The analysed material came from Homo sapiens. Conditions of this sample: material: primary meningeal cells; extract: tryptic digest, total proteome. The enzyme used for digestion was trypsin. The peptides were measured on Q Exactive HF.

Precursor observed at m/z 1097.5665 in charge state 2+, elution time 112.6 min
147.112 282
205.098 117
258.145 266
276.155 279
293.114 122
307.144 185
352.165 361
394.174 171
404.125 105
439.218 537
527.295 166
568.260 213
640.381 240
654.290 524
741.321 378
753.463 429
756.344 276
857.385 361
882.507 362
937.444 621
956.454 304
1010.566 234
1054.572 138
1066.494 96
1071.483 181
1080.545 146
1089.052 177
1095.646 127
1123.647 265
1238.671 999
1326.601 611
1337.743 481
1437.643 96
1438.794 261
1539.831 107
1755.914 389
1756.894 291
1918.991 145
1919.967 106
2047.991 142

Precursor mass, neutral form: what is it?
2193.118 Da. Working: subtract the proton mass 1.00728 from the m/z, then multiply by 2.

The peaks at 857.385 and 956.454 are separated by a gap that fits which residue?
A residue mass of 99.068, that of valine (V), matches the observed gap of 99.069.

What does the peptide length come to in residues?
A total of 18 residues.

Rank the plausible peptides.
RIQEIIEQLDVTTSEYEK
Match probability: 0.99

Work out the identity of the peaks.
y1 147.112
y2-H2O 258.145
y2 276.155
internal EY 293.114
y3 439.218
b4 527.295
y4 568.260
b5 640.381
b6 753.463
y6 756.344
y7 857.385
b7 882.507
y8 956.454
b8 1010.566
y9 1071.483
prec-NH3^2 1089.052
a9 1095.646
b9 1123.647
b10 1238.671
b11 1337.743
b12 1438.794
b13 1539.831
b15 1755.914
b16 1918.991
b17 2047.991

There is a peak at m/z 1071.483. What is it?
The m/z 1071.483 peak is y9, meaning the last 9 residues (DVTTSEYEK), charge 1+.